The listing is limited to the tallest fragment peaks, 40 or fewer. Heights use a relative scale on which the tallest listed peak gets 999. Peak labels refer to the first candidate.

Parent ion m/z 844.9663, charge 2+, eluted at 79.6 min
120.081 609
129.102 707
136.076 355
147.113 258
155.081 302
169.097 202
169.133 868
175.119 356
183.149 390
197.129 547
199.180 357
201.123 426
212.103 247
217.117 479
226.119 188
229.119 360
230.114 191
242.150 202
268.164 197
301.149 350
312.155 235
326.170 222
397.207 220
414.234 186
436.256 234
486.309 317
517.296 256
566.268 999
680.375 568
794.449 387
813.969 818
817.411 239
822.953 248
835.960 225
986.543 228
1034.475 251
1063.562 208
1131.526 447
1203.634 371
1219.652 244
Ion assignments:
- 217.117: y2 +PT
- 486.309: y4 +RI
- 517.296: y8^2
- 230.114: b3 +GTA
- 301.149: b4 +A
- 414.234: b5 +I
- 1203.634: b11
- 680.375: b12^2 +R
- 212.103: b3-H2O
- 835.960: parent-H2O^2
- 136.076: imm. Y
First choice: GTAAILEYLRDRIPT (99%)
PTMs: none
Calculated monoisotopic mass: 1687.9257 Da
Precursor error: -4.5 ppm
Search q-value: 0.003
Protein's organism: Homo sapiens
Measured neutral mass: 1687.918 Da

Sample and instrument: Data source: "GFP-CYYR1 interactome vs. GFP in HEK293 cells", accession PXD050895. The sample was sourced from Homo sapiens. The sample was digested using trypsin. Fragmentation: HCD; instrument: Q Exactive HF-X.